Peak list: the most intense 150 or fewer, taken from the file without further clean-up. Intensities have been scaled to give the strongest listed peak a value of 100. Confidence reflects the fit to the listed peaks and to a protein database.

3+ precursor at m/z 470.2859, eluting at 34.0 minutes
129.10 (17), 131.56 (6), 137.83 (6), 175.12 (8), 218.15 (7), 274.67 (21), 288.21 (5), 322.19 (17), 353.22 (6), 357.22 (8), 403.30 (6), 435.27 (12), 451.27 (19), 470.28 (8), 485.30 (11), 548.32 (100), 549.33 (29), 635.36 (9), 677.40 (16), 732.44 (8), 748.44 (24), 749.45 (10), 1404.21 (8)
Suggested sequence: AHLLLEALPYIR (high)
Error: +8.5 ppm
Explained intensity: 77%
Bond coverage: 8 of 11
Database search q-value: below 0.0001
From protein: Acetylglutamate kinase (argB, A0A4P6HKF0)
Precursor neutral mass: 1407.836 Da
Peak assignments: [(175.12, "y1"), (288.21, "y2"), (451.27, "y3"), (548.32, "y4"), (274.67, "y4²⁺"), (732.44, "y6"), (322.19, "b3"), (435.27, "b4"), (677.40, "b6"), (748.44, "b7"), (470.28, "parent³⁺"), (549.33, "y4 iso1"), (749.45, "b7 iso1")]

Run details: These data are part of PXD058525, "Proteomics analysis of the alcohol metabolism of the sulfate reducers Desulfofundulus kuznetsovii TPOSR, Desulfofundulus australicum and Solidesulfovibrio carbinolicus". Recorded for this sample: material: cells; genotype: wild type; treatment: electron donor: ethanol; dose: 20 mM; medium: sulfate basal medium with cobalt and vitamin B12; time: mid-exponential phase. The digest was prepared with trypsin. Note that the data were acquired on Orbitrap Exploris 480 with HCD fragmentation.